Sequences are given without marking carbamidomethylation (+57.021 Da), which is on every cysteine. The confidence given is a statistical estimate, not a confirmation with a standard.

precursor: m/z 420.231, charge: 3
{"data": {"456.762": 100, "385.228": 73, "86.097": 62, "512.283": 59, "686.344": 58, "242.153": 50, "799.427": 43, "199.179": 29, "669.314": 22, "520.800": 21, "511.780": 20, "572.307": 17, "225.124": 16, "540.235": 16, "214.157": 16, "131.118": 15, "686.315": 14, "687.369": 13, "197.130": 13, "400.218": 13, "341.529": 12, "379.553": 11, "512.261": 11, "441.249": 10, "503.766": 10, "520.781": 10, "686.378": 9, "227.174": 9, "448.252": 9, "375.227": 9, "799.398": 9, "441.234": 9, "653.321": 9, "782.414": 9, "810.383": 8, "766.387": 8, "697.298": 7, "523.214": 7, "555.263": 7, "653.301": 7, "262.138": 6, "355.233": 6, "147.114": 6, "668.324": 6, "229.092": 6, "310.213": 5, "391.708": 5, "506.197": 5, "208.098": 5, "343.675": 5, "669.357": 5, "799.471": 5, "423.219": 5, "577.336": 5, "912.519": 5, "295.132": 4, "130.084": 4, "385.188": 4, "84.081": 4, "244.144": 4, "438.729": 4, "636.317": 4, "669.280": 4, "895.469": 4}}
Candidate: DVIGSDVLLAEK (0.40)
Measured neutral mass: 1257.671 Da
Annotation:
147.114 y1 +K
686.344 b7
799.427 b8 +L
912.519 b9 +L
385.228 y7-18^2+
668.324 b7-18
84.081 Imm-K-17
86.097 Imm-L/I

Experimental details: Species of origin: Homo sapiens. Conditions of this sample: strain: induced pluripotent stem cell line 606A1, passage 46; material: cell lysate. Proteins were proteolysed with trypsin. Instrument of acquisition: TripleTOF 5600.